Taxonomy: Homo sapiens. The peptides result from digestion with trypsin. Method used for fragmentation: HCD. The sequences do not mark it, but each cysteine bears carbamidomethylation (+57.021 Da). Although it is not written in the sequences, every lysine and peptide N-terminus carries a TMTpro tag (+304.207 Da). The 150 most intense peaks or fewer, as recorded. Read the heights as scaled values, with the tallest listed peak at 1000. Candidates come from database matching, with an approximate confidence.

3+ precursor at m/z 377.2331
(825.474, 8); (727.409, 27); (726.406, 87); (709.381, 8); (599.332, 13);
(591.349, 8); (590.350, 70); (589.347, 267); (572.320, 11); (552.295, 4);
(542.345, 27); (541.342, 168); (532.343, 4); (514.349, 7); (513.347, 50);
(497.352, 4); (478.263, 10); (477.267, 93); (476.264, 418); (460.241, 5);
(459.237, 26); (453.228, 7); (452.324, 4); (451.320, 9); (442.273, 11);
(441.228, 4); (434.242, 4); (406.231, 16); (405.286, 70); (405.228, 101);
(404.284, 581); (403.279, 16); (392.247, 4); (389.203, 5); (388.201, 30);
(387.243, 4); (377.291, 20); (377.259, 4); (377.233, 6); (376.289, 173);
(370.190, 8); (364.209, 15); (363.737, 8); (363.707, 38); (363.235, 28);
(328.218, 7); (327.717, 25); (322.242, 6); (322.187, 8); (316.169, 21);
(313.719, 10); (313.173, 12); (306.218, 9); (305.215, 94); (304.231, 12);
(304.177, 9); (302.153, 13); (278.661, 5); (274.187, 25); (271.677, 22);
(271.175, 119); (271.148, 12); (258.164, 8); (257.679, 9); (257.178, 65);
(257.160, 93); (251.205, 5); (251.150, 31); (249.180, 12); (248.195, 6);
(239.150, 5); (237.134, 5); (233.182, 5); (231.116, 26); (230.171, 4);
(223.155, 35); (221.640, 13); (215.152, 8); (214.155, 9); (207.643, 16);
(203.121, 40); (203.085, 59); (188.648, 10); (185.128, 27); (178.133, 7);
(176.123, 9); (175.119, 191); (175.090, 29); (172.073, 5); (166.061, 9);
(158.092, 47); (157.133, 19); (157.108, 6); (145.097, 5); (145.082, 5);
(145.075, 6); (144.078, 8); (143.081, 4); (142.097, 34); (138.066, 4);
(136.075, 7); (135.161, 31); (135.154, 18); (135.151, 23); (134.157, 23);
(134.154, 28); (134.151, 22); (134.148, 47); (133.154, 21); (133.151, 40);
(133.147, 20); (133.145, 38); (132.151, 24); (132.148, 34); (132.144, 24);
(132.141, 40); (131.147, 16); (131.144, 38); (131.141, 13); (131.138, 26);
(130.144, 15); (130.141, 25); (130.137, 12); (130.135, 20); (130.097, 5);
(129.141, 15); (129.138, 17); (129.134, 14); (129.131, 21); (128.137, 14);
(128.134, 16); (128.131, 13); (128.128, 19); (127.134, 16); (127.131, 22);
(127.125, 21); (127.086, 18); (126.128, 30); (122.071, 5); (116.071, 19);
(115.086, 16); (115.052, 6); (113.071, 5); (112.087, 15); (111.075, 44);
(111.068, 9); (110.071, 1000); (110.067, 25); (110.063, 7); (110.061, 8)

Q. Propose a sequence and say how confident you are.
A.
1) VHLAMVR	almost certain, 99%

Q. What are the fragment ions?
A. 175.119 = y1 | 274.187 = y2 | 405.228 = y3 | 203.121 = y3^2 | 476.264 = y4 | 589.347 = y5 | 726.406 = y6 | 363.707 = y6^2 | 404.284 = b1 | 541.342 = b2 | 271.175 = b2^2 | 327.717 = b3^2 | 363.235 = b4^2 | 157.108 = y1-18 | 158.092 = y1-17 | 257.160 = y2-17 | 388.201 = y3-17 | 459.237 = y4-17 | 572.320 = y5-17 | 709.381 = y6-17 | 513.347 = a2 | 377.233 = precursor^3 | 157.133 = internal LA-28 | 175.090 = internal AM-28 | 185.128 = internal LA | 203.085 = internal AM | 223.155 = internal HL-28 | 231.116 = internal MV | 251.150 = internal HL | 302.153 = internal AMV | 316.169 = internal LAM | 322.187 = internal HLA | 453.228 = internal HLAM | 110.071 = immonium H | 112.087 = immonium R-17 | 305.215 = intact tag | 126.128 = tag reporter | 127.125 = tag reporter | 127.131 = tag reporter | 127.134 = tag reporter | 128.128 = tag reporter | 128.131 = tag reporter | 128.134 = tag reporter | 128.137 = tag reporter | 129.131 = tag reporter | 129.134 = tag reporter | 129.138 = tag reporter | 129.141 = tag reporter | 130.135 = tag reporter | 130.137 = tag reporter | 130.141 = tag reporter | 130.144 = tag reporter | 131.138 = tag reporter | 131.141 = tag reporter | 131.144 = tag reporter | 131.147 = tag reporter | 132.141 = tag reporter | 132.144 = tag reporter | 132.148 = tag reporter | 132.151 = tag reporter | 133.145 = tag reporter | 133.147 = tag reporter | 133.151 = tag reporter | 133.154 = tag reporter | 134.148 = tag reporter | 134.151 = tag reporter | 134.154 = tag reporter | 134.157 = tag reporter | 135.151 = tag reporter | 135.154 = tag reporter | 135.161 = tag reporter | 111.075 = immonium H iso1 | 176.123 = y1 iso1 | 258.164 = y2-17 iso1 | 271.677 = b2^2 iso1 | 306.218 = intact tag iso1 | 328.218 = b3^2 iso1 | 363.737 = b4^2 iso1 | 364.209 = y6^2 iso1 | 389.203 = y3-17 iso1 | 405.286 = b1 iso1 | 406.231 = y3 iso1 | 460.241 = y4-17 iso1 | 477.267 = y4 iso1 | 514.349 = a2 iso1 | 542.345 = b2 iso1 | 590.350 = y5 iso1 | 591.349 = y5 iso2 | 727.409 = y6 iso1

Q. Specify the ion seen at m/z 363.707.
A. m/z 363.707 is due to y6^2, that is, the last 6 residues (HLAMVR), charge 2+.

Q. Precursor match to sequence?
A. Taking 377.2327 as the calculated m/z, the error equals +1.1 ppm.